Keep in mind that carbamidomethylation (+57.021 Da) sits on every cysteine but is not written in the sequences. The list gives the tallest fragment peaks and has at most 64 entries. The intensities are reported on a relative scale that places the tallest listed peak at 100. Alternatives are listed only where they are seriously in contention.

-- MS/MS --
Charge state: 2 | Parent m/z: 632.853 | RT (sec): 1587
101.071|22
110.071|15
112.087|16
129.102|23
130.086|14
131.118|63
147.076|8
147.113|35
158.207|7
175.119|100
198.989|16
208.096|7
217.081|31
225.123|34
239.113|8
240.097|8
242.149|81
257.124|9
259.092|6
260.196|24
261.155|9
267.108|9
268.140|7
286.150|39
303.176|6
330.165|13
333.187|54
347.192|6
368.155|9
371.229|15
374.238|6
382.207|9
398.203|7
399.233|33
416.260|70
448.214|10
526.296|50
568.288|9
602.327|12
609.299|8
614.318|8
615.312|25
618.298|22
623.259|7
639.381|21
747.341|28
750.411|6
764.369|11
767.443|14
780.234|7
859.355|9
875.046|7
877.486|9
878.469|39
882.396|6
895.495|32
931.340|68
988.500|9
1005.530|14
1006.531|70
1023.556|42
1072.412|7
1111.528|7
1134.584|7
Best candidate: LQQQQLHELK (99%)
Mods: none | Calculated monoisotopic mass: 1263.6935 Da | Explained intensity: 41% | Backbone bonds with an ion: 7 of 9 | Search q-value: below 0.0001 | Organism: Schistosoma mansoni | Order not shown by the fragments: L1-Q2, H7-E8
Assignments: Q immonium (101.071); H immonium (110.071); y1-H2O (129.102); y1-NH3 (130.086); y1 (147.113); b2-NH3 (225.123); b2 (242.149); y2 (260.196); y3-H2O (371.229); y4 (526.296); b5-NH3 (609.299); y5 (639.381); y6-NH3 (750.411); y6 (767.443); y7-H2O (877.486); y7-NH3 (878.469); y7 (895.495); y8-NH3 (1006.531); y8 (1023.556); y9-NH3 (1134.584)

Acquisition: The material is from Schistosoma mansoni. The sample: material: esophageal fragment of adult worm; time: adult, 45 days after mouse infection. The protein sample was treated with trypsin for digestion. Instrument = Q Exactive HF.